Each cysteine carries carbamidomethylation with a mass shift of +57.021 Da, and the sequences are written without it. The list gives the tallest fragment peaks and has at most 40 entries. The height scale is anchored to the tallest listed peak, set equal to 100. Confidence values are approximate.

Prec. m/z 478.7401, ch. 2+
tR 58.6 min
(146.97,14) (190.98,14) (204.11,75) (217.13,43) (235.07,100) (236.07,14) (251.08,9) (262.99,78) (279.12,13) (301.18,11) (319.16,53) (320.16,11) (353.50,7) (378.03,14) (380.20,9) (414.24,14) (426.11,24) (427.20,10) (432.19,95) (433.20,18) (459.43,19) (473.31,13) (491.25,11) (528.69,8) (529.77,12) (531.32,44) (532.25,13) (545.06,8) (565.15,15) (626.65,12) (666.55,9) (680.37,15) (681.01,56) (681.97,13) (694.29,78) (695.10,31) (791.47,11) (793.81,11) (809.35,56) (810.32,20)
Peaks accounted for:
m/z 146.97: y1 +K
m/z 204.11: y2 +G
m/z 319.16: y3 +D
m/z 432.19: y4 +L
m/z 531.32: y5 +V
m/z 694.29: y6 +Y
m/z 809.35: y7 +D
m/z 262.99: b2 +FD
m/z 426.11: b3 +Y
m/z 301.18: y3-H2O
m/z 235.07: a2
m/z 433.20: y4 isotope
m/z 532.25: y5 isotope
m/z 695.10: y6 isotope
Sequence: FDYVLDGK [99%]
Mods: none; Theoretical neutral mass: 955.4651 Da; Precursor mass error: +0.6 ppm; Explained intensity: 64%; Protein match: Pyruvate, phosphate dikinase (ppdK, D6GPQ7); Protein positions: 152-159; Organism: Filifactor alocis; Measured neutral mass: 955.466 Da; Residues whose order the peaks leave open: none

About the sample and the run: Species sampled: Filifactor alocis. Plate-grown cells (FAA, anaerobic, 3 days) suspended in PBS, digested with PreOmics iST kit; nano-LC C18 (EASY-Spray) 110 min gradient, Orbitrap Fusion DDA, HCD ion trap MS/MS; pooled reference sample for Progenesis label-free quantification. Sample details: material: cells; medium: fastidious anaerobe agar; time: 3 days; extract: tryptic digest (PreOmics iST). Protein cleavage by trypsin. Instrument: Orbitrap Fusion; fragmentation: HCD. Fragment tolerance: 0.5 m/z.